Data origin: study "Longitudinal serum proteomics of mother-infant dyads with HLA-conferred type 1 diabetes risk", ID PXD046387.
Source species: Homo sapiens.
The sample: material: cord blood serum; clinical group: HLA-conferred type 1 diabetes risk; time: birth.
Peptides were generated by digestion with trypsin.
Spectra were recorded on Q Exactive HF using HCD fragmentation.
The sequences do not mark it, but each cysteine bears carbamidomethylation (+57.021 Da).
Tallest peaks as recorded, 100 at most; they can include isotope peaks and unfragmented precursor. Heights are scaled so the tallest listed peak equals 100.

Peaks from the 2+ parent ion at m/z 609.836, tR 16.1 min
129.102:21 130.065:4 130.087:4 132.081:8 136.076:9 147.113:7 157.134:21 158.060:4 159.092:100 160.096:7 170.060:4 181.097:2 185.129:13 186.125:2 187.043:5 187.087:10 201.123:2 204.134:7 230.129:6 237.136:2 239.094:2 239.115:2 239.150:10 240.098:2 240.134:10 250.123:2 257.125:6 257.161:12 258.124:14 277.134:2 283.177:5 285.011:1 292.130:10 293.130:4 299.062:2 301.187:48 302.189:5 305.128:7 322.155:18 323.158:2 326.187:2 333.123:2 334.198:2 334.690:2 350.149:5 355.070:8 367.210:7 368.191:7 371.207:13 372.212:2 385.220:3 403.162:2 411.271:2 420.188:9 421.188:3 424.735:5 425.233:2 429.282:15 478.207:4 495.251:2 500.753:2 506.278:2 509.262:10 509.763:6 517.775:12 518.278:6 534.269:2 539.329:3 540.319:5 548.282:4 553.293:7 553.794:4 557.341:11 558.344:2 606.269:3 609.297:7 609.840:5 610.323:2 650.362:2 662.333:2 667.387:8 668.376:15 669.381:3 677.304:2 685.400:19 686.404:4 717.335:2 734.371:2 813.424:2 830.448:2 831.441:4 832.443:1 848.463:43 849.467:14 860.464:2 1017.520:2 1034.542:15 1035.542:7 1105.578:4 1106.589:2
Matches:
1. LAWYQQKPGK [0.99]
Modified residues: none
Monoisotopic mass: 1217.6557 Da
Bond coverage: 9 of 9
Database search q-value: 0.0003
Precursor neutral mass: 1217.657 Da
Specificity: one end was not made by the enzyme
Labelled peaks: 159.092 [imm. W], 301.187 [y3], 848.463 [y7], 129.102 [y1-H2O], 157.134 [a2], 685.400 [y6], 322.155 [internal WY-CO], 1034.542 [y8], 668.376 [y6-NH3], 429.282 [y4], 258.124 [internal AW], 849.467 [y7 isotope], 371.207 [b3], 185.129 [b2], 517.775 [y8(2+)], 257.161 [internal QK], 557.341 [y5], 509.262 [y8-NH3(2+)], 292.130 [internal YQ], 136.076 [imm. Y], 420.188 [internal YQQ], 204.134 [y2], 160.096 [imm. W isotope], 1035.542 [y8 isotope], 147.113 [y1], 553.293 [y9(2+)], 518.278 [y8(2+) isotope], 509.763 [y8-NH3(2+) isotope], 230.129 [internal AW-CO], 257.125 [internal QQ], 350.149 [internal WY], 609.840 [parent(2+)], 283.177 [y3-H2O], 424.735 [y7(2+)], 302.189 [y3 isotope], 540.319 [y5-NH3], 686.404 [y6 isotope], 1105.578 [y9], 478.207 [internal WYQ], 553.794 [y9(2+) isotope], 548.282 [internal YQQK], 831.441 [y7-NH3], 130.087 [y1-NH3], 293.130 [internal YQ isotope], 669.381 [y6-NH3 isotope], 606.269 [internal WYQQ], 385.220 [internal QQK], 421.188 [internal AWY], 534.269 [b4], 186.125 [y2-H2O], 411.271 [y4-H2O], 558.344 [y5 isotope], 1106.589 [y9 isotope], 372.212 [b3 isotope], 425.233 [y7(2+) isotope], 1017.520 [y8-NH3], 323.158 [internal WY-CO isotope], 506.278 [a4], 334.690 [y6-NH3(2+)], 662.333 [b5], 832.443 [y7-NH3 isotope]